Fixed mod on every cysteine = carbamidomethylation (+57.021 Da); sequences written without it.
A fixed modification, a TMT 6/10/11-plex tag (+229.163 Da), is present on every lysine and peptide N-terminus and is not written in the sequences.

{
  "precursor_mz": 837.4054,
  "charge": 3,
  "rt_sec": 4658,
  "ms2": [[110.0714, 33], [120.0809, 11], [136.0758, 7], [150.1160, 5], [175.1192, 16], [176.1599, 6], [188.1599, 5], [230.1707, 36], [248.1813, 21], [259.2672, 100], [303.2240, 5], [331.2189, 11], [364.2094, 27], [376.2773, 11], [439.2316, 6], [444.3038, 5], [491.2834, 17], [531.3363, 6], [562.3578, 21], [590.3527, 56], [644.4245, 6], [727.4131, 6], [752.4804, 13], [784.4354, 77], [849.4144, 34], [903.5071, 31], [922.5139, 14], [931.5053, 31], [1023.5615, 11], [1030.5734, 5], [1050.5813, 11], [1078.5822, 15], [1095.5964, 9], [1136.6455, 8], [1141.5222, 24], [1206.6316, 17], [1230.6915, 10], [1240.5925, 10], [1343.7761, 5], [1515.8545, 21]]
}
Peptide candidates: {"GFGVHGFFQVYEPM[+15.9949]TEYTR": 0.98}
Mods: oxidation on M14
Mass error: +0.2 ppm
Share of listed intensity explained: 64%
Stretches of unproven order: G1-G3, V10-E16, Y17-T18
Marked peaks: imm. H = 110.07, imm. F = 120.08, imm. Y = 136.08, y1 = 175.12, intact tag = 230.17, b5 2+ = 364.21, y3 = 439.23, b3 = 491.28, a4 = 562.36, b4 = 590.35, b5 = 727.41, b6 = 784.44, y7-CH4SO = 849.41, a7 = 903.51, b7 = 931.51, a8 = 1050.58, b8 = 1078.58, y9-CH4SO = 1141.52, b9 = 1206.63, y10-CH4SO = 1240.59
Probably mixed in: TISLYDTIILHR, 2+, precursor 837.49. Ions: b2 = 444.30, b3 = 531.34, b4 = 644.42, y6 = 752.48, b6 = 922.51, b7 = 1023.56, y8 = 1030.57, b8 = 1136.65, y10 = 1230.69, y11 = 1343.78

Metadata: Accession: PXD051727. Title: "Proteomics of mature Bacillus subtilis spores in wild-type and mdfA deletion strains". This one is from Bacillus subtilis PY79. Recorded for this sample: strain: PY79; material: mature spores; extract: high pH reversed-phase peptide fraction; fraction: 6. The digestion used trypsin. Spectrometer: Orbitrap Fusion.